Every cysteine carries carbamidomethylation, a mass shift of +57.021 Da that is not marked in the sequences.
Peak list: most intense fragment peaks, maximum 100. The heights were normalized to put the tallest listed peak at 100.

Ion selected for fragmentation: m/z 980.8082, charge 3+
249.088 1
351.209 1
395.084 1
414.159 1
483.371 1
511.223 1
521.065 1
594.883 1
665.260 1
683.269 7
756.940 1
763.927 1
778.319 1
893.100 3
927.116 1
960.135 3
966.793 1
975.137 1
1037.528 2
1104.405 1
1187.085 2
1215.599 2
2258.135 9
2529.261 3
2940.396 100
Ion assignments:
1037.528  y19²⁺
2258.135  y21 +PS
1187.085  y22²⁺ +D
1215.599  y23²⁺ +G
2529.261  y24 +V
511.223  b4
683.269  b6 +GD
665.260  b6-H2O
975.137  precursor-NH3³⁺
2940.396  precursor
Best candidate: YTM[+15.9949]VGDPSGQVTNNFEIMRPGVGLADR, probability 60%

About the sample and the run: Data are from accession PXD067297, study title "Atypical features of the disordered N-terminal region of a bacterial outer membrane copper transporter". Taxonomy: Caulobacter vibrioides NA1000. Conditions of this sample: strain: NA1000; medium: PYE. enzyme=trypsin. MS/MS acquired on timsTOF Pro.